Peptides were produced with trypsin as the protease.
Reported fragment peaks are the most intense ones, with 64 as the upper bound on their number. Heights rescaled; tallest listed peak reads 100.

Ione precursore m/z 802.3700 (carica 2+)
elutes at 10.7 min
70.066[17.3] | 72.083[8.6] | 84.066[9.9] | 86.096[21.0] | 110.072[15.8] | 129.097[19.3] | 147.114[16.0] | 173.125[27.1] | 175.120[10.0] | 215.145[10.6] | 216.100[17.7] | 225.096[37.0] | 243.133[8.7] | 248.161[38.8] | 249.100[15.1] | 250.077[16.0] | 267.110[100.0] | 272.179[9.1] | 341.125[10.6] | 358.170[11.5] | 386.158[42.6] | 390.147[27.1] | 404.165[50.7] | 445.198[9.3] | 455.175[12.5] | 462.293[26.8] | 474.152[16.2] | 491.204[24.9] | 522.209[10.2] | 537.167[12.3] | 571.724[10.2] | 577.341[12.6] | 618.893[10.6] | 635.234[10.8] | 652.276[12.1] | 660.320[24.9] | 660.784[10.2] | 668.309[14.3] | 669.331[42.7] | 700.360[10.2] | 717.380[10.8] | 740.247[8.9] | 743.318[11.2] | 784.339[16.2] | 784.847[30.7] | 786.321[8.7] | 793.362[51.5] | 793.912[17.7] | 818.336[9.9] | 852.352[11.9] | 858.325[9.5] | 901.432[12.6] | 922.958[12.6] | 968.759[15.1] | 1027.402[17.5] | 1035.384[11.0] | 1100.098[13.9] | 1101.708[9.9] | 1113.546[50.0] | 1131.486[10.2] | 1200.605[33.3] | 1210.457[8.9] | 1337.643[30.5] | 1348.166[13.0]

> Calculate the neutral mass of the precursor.
Neutral mass = 2 × (m/z − 1.00728) = 1602.725 Da.

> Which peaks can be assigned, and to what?
ion	m/z
immonium P	70.066
immonium L/I	86.096
immonium H	110.072
y1	147.114
HS internal	225.096
y2	248.161
b2-H2O	249.100
b2	267.110
b3-H2O	386.158
b3	404.165
y4	462.293
b4	491.204
b9^2	571.724
y11-H2O^2	660.320
y11^2	669.331
parent-H2O^2	793.362
b8	1027.402
y9	1113.546
y10	1200.605
y11	1337.643

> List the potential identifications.
EHHSPYFEDITTK
Est. probability: 0.99

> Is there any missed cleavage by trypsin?
Missed cleavages: none.